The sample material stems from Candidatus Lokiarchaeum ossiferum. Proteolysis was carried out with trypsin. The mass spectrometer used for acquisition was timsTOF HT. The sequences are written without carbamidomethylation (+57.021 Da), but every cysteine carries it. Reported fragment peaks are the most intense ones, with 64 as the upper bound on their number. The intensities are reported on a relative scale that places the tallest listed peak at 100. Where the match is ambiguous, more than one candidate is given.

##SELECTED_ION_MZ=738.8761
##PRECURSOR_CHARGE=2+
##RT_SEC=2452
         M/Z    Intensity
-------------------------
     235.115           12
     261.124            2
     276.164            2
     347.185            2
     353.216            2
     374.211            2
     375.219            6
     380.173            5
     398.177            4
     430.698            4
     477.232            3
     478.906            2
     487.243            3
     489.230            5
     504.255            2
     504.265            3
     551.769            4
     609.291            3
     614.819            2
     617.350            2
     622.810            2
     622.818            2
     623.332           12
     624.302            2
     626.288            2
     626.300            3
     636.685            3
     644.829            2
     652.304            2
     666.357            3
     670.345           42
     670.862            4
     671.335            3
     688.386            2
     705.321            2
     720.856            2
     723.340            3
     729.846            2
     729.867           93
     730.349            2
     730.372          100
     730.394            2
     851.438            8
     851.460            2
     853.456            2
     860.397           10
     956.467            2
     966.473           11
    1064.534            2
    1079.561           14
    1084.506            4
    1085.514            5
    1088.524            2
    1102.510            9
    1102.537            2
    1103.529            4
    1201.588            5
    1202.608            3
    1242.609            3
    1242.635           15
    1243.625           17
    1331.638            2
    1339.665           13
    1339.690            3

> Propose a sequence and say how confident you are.
HPYLDYALEVEK, 0.99

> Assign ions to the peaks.
235.115 b2+, 261.124 internal PY, 375.219 y3+, 380.173 b3-H2O+, 398.177 b3+, 430.698 b7++, 477.232 internal YALE, 487.243 b8++, 489.230 internal PYLD, 504.265 y4+, 551.769 b9++, 617.350 y5+, 626.288 b5+, 670.345 y11++, 688.386 y6+, 729.867 precursor-H2O++, 730.349 precursor-NH3++, 730.372 precursor-H2O++ isotope, 851.460 y7+, 860.397 b7+, 966.473 y8+, 1079.561 y9+, 1084.506 b9-H2O+, 1085.514 b9-H2O+ isotope, 1102.510 b9+, 1201.588 b10+, 1242.635 y10+, 1339.690 y11+

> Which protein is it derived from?
ATP citrate synthase (NEF87_000072, A0ABY6HJT3), residues 518 to 529.

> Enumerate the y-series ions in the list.
y3, y4, y5, y6, y7, y8, y9, y10 and y11.

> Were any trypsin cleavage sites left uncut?
There are none.